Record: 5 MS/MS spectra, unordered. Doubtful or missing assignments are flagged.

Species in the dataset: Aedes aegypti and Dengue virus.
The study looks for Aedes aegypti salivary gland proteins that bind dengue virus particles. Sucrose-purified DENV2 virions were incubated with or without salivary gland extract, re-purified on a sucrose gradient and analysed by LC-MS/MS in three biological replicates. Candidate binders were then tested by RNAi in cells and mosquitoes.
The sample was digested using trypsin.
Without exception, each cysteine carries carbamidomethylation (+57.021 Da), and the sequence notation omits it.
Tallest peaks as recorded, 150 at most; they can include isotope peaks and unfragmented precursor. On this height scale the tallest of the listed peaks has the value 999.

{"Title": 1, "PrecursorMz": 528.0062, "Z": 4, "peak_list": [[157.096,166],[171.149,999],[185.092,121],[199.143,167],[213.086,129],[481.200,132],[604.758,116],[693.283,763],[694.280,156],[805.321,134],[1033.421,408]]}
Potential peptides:
1. VVPSSINHKNPDQPDCSSK (60%)
Assignments:
a2: 171.15
y6: 693.28
y9: 1033.42
b2: 199.14
int(PS-CO): 157.10
y6 iso1: 694.28
y4: 481.20
int(PD): 213.09
int(PS): 185.09

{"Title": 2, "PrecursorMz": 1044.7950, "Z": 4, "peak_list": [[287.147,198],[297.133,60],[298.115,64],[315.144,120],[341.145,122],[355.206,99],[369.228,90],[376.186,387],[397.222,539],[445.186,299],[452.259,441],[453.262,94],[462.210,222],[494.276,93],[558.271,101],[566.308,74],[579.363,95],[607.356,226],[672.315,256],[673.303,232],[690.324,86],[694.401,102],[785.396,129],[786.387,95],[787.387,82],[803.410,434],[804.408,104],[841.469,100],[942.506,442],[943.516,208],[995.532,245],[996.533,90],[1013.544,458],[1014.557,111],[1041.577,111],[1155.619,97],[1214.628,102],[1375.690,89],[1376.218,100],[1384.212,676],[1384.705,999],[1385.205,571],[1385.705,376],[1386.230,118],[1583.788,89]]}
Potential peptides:
1. QWFLDLPLPWLPGADTQGSNWIQKETLVTFKNPHAK (90%)
Formula: C197H291N49O52
Precursor mass error: -3.0 ppm
Share of listed intensity explained: 92%
Cleavages seen: 13 of 35
Assignments:
y25++ iso1: 1384.71
y25++: 1384.21
y25++ iso2: 1385.21
int(LPW): 397.22
b8: 1013.54
y8: 942.51
y4: 452.26
b6: 803.41
int(FLD): 376.19
y25++ iso3: 1385.71
b3-NH3: 445.19
b5-H2O: 672.32
b8-H2O: 995.53
b5-NH3: 673.30
int(PLPWL): 607.36
b3: 462.21
y8 iso1: 943.52
a2: 287.15
b6-H2O: 785.40
int(PGAD): 341.15
b2: 315.14
y9: 1041.58
b6 iso1: 804.41
y6: 694.40
b4-NH3: 558.27
y7: 841.47
y3: 355.21
b6-NH3: 786.39
y4 iso1: 453.26
int(PLPW): 494.28
b8-H2O iso1: 996.53
y25-NH3++: 1375.69
b5: 690.32
b6-NH3 iso1: 787.39
y5: 566.31
b2-NH3: 298.12
b2-H2O: 297.13

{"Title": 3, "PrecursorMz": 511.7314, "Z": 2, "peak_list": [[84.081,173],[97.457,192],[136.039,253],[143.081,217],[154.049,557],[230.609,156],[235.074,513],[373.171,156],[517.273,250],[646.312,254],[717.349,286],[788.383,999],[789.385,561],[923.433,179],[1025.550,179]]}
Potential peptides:
1. SM[Oxidation]AAEAEAAR (90%)
Formula: C39H67N13O17S
Precursor mass error: -1.6 ppm
Share of listed intensity explained: 63%
Cleavages seen: 4 of 9
Assignments:
y8: 788.38
y8 iso1: 789.39
b2: 235.07
y7: 717.35
y6: 646.31
y5: 517.27
int(AA): 143.08

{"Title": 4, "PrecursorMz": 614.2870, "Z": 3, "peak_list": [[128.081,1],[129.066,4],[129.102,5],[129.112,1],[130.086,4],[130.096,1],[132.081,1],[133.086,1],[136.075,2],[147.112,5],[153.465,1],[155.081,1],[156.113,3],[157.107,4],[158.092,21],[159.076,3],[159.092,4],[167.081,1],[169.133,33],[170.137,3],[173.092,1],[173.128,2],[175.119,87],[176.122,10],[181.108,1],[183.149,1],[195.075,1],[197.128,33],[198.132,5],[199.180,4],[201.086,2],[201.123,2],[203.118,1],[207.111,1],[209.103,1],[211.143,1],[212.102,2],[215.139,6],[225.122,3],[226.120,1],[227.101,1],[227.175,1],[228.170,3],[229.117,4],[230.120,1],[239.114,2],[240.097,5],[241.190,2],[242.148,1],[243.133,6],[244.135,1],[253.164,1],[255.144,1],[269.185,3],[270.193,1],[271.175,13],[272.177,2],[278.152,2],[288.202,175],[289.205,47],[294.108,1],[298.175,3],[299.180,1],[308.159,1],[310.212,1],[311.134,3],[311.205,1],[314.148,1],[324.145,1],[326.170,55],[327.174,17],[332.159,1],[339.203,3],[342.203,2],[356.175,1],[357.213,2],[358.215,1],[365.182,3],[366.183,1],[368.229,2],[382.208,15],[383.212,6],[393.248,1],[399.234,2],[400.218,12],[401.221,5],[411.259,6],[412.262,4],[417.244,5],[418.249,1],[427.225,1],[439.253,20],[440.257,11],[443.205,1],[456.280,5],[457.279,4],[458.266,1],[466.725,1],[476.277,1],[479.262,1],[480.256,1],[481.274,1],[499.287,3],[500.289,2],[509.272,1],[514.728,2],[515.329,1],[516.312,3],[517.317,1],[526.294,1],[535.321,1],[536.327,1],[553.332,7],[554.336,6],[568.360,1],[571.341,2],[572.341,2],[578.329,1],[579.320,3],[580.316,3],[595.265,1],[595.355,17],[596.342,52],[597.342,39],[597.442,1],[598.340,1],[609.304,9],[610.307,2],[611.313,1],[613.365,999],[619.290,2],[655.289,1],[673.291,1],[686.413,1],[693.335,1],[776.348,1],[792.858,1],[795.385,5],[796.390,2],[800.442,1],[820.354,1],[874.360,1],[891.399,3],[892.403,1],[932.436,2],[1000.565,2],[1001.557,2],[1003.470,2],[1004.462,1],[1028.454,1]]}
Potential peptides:
1. QQAEFSFAHWPFSMK (90%)
Formula: C87H117N21O22S
Precursor mass error: -0.6 ppm
Share of listed intensity explained: 4%
Cleavages seen: 9 of 14
Assignments:
y5: 609.30
y1-H2O: 129.10
b2-NH3: 240.10
y6: 795.39
y1: 147.11
Imm-W: 159.09
y1-NH3: 130.09
b8-H2O: 891.40
y3: 365.18
b3-NH3: 311.13
y2: 278.15
y6 iso1: 796.39
b2-H2O: 239.11
y7: 932.44
y10++: 619.29
y5 iso1: 610.31
y8: 1003.47
b9-H2O++: 514.73
b8-H2O iso1: 892.40
b6-H2O: 673.29
b7-H2O: 820.35
b9-H2O: 1028.45
y13++: 792.86
y7++: 466.73
y3 iso1: 366.18
y5 iso2: 611.31

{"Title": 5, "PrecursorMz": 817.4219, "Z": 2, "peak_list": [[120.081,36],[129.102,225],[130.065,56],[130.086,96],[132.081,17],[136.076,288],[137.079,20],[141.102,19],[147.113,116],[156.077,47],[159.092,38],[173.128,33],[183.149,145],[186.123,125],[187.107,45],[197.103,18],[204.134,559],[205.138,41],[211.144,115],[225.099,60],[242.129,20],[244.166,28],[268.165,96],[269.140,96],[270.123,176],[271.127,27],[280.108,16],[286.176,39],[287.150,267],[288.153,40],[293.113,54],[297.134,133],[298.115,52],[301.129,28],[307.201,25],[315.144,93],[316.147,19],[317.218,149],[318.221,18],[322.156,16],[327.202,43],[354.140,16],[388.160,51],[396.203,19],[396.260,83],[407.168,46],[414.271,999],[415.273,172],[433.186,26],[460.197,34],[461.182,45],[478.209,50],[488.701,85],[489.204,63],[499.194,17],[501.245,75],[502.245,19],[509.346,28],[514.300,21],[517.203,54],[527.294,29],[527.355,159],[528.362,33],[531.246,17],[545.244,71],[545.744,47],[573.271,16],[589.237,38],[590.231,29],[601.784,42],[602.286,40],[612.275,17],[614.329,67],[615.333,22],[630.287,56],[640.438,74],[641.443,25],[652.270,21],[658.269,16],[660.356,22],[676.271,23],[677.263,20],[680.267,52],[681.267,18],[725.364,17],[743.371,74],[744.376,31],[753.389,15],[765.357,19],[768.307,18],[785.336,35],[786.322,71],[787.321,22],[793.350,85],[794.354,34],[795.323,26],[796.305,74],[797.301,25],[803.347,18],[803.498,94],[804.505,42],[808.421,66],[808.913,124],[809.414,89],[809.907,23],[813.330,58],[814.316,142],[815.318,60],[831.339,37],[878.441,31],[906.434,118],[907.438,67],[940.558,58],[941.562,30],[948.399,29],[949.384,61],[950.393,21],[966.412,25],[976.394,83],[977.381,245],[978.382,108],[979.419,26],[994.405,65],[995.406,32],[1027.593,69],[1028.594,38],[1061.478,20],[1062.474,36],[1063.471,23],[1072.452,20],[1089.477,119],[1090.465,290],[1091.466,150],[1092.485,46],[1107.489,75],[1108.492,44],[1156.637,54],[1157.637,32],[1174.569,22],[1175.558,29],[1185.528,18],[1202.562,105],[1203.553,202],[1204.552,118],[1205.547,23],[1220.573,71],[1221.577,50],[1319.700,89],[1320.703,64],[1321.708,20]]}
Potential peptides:
1. QWYESHYLLPLGK (99%)
Formula: C79H112N18O20
Precursor mass error: -0.5 ppm
Share of listed intensity explained: 79%
Cleavages seen: 12 of 12
Assignments:
y4: 414.27
y2: 204.13
b8-NH3: 1090.47
Imm-Y: 136.08
a2: 287.15
b7-NH3: 977.38
y1-H2O: 129.10
b9-NH3: 1203.55
y4 iso1: 415.27
y5: 527.36
b8-NH3 iso1: 1091.47
y3: 317.22
int(LP-CO): 183.15
b6-NH3: 814.32
b2-H2O: 297.13
y2-H2O: 186.12
prec-NH3++: 808.91
b8-H2O: 1089.48
b9-NH3 iso1: 1204.55
y1: 147.11
int(LP): 211.14
b7-NH3 iso1: 978.38
b9-H2O: 1202.56
y1-NH3: 130.09
int(PLG): 268.17
y7: 803.50
b2: 315.14
prec-NH3++ iso1: 809.41
y11: 1319.70
b7-H2O++: 488.70
b7-H2O: 976.39
y4-H2O: 396.26
b8: 1107.49
int(SHYL): 501.25
y6: 640.44
b8-H2O++: 545.24
b9: 1220.57
y9: 1027.59
prec-H2O++: 808.42
b7: 994.41
y11 iso1: 1320.70
b7-H2O++ iso1: 489.20
int(SH): 225.10
b6-NH3 iso1: 815.32
b6-H2O: 813.33
y8: 940.56
y10: 1156.64
int(YE): 293.11
int(YESH): 517.20
b2-NH3: 298.12
int(SHY): 388.16
b3: 478.21
b9 iso1: 1221.58
b8-H2O++ iso1: 545.74
b6-H2O++: 407.17
b3-NH3: 461.18
y2-NH3: 187.11
b8 iso1: 1108.49
b9-H2O++: 601.78
y7 iso1: 804.51
y2 iso1: 205.14
b9-H2O++ iso1: 602.29
a2 iso1: 288.15
b4-H2O: 589.24
Imm-W: 159.09
y9 iso1: 1028.59
b6: 831.34
b3-H2O: 460.20
y5 iso1: 528.36
b7 iso1: 995.41
y10 iso1: 1157.64
y8 iso1: 941.56
int(HYLL): 527.29
int(HY): 301.13
a7: 966.41
y6 iso1: 641.44
b5-H2O: 676.27
b9-NH3 iso2: 1205.55
y11++: 660.36
y9++: 514.30
y11 iso2: 1321.71
Imm-Y iso1: 137.08
int(SHYL) iso1: 502.25
b2 iso1: 316.15
int(SH-CO): 197.10
y3 iso1: 318.22
a6: 803.35
int(ESH): 354.14
y12++: 753.39